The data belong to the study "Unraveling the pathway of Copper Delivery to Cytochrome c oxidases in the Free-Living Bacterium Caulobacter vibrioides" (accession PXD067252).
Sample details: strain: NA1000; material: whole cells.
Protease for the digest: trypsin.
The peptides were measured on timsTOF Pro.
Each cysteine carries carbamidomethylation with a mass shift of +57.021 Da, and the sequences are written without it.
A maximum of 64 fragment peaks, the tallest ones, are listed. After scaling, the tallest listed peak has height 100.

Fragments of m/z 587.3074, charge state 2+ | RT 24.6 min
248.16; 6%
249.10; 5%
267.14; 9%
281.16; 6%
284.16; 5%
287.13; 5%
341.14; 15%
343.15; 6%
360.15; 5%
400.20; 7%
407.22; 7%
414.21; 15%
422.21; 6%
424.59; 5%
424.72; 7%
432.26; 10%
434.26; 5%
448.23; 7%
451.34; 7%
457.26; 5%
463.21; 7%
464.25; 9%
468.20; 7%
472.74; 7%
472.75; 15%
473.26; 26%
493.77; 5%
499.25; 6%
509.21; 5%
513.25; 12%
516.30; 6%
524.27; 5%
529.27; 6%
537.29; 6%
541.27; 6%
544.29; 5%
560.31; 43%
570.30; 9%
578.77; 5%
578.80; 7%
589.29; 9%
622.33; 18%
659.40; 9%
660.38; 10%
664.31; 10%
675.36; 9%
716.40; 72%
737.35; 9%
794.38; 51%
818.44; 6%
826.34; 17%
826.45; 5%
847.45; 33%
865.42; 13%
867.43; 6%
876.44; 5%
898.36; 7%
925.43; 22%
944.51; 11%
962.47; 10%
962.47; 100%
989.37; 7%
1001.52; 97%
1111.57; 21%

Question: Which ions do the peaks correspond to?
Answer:
* 432.26 = y4
* 560.31 = y5 +Q
* 659.40 = y6 +V
* 716.40 = y7 +G
* 847.45 = y8 +M
* 944.51 = y9 +P
* 472.75 = y9^2
* 1001.52 = y10 +G
* 464.25 = y9-NH3^2
* 578.80 = parent-NH3^2
* 513.25 = int. PMGVQ

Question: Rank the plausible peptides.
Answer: TAGPMGVQSAVR (99%)

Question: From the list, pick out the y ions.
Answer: y4, y5, y6, y7, y8, y9 and y10.

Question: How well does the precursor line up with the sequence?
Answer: The error is +2.6 ppm, given a calculated m/z of 587.3059.